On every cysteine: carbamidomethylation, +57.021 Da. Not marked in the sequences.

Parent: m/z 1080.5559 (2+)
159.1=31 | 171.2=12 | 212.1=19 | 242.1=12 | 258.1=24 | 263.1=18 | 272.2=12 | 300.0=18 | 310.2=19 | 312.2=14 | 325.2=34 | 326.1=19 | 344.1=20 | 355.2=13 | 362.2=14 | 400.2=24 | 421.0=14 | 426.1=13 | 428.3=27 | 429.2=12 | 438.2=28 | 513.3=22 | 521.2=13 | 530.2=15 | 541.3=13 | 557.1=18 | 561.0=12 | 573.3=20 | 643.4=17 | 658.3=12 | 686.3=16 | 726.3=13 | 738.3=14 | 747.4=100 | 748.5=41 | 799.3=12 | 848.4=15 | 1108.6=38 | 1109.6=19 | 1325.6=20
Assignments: y(2) (310.2), y(6) (747.4), y(7) (848.4), y(9) (1108.6), y(11) (1325.6), b(2) (171.2), b(3) (242.1), b(4) (428.3), b(5) (541.3), a(4) (400.2), a(5) (513.3), immonium W (159.1), y(6) M+1 (748.5), y(9) M+1 (1109.6)
Peptide matches:
#1 GLAWLFFGCPYTPNILYK, very strong, 99%
PTMs: only the fixed ones
Chemical formula: C107H150N22O24S
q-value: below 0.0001
Protein match: Ferredoxin--NADP reductase (Tery_3658, Q10YF4)
Organism: Trichodesmium erythraeum
Observed mass: 2159.097 Da
Residues whose order the peaks leave open: G1-L2, G8-C9, P10-Y11, P13-L16, Y17-K18

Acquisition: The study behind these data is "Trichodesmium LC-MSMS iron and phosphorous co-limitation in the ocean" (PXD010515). Organism of origin: Trichodesmium erythraeum IMS101. Experimental condition: strain: IMS101. The digestion used trypsin. Mass spectrometer: Orbitrap Fusion. Expect fragment mass errors of up to 0.5 m/z.